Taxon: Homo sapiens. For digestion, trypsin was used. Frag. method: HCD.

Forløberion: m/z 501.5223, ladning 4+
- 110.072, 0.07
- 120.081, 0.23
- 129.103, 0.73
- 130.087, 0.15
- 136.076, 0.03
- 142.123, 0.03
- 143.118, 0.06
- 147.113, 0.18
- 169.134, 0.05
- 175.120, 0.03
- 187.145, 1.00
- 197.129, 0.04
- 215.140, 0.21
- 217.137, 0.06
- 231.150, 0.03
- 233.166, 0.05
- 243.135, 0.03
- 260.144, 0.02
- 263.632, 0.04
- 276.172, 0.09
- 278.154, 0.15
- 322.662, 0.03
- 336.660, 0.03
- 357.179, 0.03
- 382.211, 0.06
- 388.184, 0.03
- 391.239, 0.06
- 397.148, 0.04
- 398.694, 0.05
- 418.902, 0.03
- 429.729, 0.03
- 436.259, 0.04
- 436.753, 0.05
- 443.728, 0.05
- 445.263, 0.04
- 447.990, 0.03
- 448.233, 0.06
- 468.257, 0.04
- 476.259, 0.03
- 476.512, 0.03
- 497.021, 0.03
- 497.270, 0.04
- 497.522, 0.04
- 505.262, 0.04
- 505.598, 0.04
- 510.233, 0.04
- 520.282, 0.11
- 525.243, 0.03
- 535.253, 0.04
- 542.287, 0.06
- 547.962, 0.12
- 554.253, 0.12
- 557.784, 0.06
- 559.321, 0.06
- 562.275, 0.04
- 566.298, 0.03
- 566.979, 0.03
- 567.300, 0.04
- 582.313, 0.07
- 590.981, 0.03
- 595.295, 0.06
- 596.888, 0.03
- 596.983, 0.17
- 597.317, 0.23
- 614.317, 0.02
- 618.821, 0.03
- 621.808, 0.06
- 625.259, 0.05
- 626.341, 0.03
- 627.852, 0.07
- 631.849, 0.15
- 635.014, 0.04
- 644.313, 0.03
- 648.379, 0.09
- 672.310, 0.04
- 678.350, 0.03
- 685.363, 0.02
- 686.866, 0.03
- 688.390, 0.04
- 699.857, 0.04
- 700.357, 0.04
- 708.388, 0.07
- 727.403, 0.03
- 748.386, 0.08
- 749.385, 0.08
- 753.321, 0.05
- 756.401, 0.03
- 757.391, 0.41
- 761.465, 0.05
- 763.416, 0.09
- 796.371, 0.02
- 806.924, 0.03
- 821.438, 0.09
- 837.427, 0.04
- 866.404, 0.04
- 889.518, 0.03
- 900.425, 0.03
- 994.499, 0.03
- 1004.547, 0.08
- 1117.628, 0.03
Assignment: TLFKGSDHLDQLKEIMK - 99%
Chemical formula: C89H147N23O27S; Theoretical neutral mass: 2002.0557 Da; Precursor mass error: +2.2 ppm; From protein: Mitogen-activated protein kinase 12 (MAPK12, P53778); Position in protein: 224-240; Protein's organism: Homo sapiens; Order not fixed by the main ion series: G5-S6
Assigned peaks:
187.145	a2+
129.103	y1-H2O+
757.391	y13++
120.081	Imm-F
597.317	y15+++ 13C
215.140	b2+
147.113	y1+
596.983	y15+++
130.087	y1-NH3+
278.154	y2+
547.962	y14+++
520.282	y4+
648.379	y5+
821.438	y14++
276.172	FK internal
749.385	b7+
1004.547	y8+
748.386	y13-H2O++
627.852	y10++
110.072	Imm-H
391.239	y3+
557.784	b10++
621.808	b11++
559.321	y9++
761.465	y6+
443.728	b8++
436.753	y7-NH3++
505.598	y13+++ 13C
445.263	y7++
397.148	GSDH internal
505.262	y13+++
497.270	parent-NH3++++
497.522	parent-NH3++++ 13C
436.259	y7-H2O++
197.129	b2-H2O+
497.021	parent-H2O++++
243.135	EI internal
476.259	y16++++
678.350	b12++
476.512	y16++++ 13C
889.518	y7+
357.179	LDQ internal
806.924	b14++
447.990	y15++++
388.184	KGSD internal
1117.628	y9+
418.902	y10+++
685.363	y11++
260.144	y2-H2O+